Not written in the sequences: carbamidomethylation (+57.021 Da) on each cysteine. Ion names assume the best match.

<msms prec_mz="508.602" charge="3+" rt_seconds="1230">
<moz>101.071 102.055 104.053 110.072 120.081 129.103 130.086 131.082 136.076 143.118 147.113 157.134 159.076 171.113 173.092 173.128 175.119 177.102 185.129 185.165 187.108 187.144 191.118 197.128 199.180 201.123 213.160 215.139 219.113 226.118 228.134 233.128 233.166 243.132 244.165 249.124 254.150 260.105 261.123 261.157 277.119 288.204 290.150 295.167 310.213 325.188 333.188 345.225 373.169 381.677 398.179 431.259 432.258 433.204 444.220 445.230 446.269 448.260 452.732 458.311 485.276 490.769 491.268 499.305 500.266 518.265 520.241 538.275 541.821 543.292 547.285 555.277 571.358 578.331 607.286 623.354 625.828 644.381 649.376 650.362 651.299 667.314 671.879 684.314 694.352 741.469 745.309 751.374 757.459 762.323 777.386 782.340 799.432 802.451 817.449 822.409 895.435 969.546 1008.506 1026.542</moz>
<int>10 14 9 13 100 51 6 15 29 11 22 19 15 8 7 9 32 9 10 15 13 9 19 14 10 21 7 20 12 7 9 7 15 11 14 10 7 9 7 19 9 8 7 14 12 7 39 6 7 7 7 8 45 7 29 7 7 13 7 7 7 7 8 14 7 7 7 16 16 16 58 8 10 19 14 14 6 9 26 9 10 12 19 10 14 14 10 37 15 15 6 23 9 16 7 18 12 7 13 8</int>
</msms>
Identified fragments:
* 147.113 = y_1 +K
* 261.157 = y_2 +N
* 131.082 = y_2(2+)
* 431.259 = y_4 +AV
* 578.331 = y_5 +F
* 649.376 = y_6 +A
* 325.188 = y_6(2+)
* 373.169 = b_3 +KDE
* 520.241 = b_4 +F
* 381.677 = b_6(2+) +NQ
* 129.103 = y_1-H2O
* 130.086 = y_1-NH3
* 226.118 = b_2-H2O
* 745.309 = b_6-NH3
* 101.071 = imm Q
* 102.055 = imm E
* 120.081 = imm F
Leading candidate: KDEFNQLAFAVNK
How sure: 99%
Not ruled out: none
Modified residues: none | Elemental formula: C69H106N18O21 | Theoretical neutral mass: 1522.7780 Da | Matched intensity: 23% | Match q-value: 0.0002 | Protein: Methyl-accepting chemotaxis protein (VC_1868, Q9KQX9) | Residues: 327-339 | Organism: Vibrio cholerae | Precursor neutral mass: 1522.784 Da | Order not shown by the fragments: K1-E3, N5-Q6, A10-V11

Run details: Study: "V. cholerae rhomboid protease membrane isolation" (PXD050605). Source organism: Vibrio cholerae O1 biovar El Tor str. N16961. Conditions of this sample: strain: N16961; material: membrane fraction; fraction: gel band 10. Protease used: trypsin. The instrument was Orbitrap Fusion Lumos.